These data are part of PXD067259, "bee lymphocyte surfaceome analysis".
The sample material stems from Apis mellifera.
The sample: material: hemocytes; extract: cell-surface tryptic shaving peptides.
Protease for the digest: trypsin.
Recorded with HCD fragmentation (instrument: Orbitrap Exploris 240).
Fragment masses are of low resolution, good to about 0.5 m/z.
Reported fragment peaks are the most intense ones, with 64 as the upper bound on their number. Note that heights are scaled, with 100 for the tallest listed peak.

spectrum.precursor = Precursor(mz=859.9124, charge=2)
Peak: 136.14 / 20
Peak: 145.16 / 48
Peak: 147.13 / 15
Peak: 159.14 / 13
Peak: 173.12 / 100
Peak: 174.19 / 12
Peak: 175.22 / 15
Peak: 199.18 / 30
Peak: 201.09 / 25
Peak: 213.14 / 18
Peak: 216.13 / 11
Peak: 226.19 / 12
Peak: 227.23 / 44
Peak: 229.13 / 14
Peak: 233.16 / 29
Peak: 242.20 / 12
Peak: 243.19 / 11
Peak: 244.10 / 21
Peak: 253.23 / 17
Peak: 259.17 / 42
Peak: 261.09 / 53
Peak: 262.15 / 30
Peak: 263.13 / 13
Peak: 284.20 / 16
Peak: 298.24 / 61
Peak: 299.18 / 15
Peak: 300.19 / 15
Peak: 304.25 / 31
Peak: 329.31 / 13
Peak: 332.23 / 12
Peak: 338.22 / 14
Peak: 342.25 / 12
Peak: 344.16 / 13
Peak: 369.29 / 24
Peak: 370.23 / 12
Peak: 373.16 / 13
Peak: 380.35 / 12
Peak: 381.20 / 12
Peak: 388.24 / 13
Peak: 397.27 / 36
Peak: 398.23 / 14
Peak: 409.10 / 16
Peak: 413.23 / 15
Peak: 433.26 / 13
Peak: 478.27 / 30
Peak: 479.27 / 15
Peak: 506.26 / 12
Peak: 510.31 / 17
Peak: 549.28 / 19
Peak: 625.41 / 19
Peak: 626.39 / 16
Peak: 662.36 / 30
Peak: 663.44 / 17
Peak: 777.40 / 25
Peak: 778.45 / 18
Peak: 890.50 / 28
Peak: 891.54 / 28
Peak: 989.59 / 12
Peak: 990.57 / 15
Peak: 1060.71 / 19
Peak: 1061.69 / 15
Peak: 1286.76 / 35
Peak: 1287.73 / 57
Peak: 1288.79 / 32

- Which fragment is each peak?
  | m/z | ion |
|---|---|
| 147.13 | y1 +K |
| 478.27 | y4 +SED |
| 549.28 | y5 +A |
| 662.36 | y6 +L |
| 777.40 | y7 +D |
| 890.50 | y8 +I |
| 989.59 | y9 +V |
| 1060.71 | y10 +A |
| 1286.76 | y12 +PE |
| 173.12 | b2 +TA |
| 304.25 | b3 +M |
| 433.26 | b4 +E |
| 145.16 | a2 |
| 663.44 | y6 M+1 |
| 1061.69 | y10 M+1 |

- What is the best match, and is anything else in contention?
  TAMEPEAVIDLASEDK, 99%

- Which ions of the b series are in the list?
  b2, b3 and b4.

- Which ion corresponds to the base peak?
  At m/z 173.12: b2, corresponding to the first 2 residues (TA), charge 1+.

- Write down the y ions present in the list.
  y1, y4, y5, y6, y7, y8, y9, y10 and y12.

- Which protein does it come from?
  Serrate RNA effector molecule homolog (LOC413091, A0A7M7R9C2), residues 443 to 458.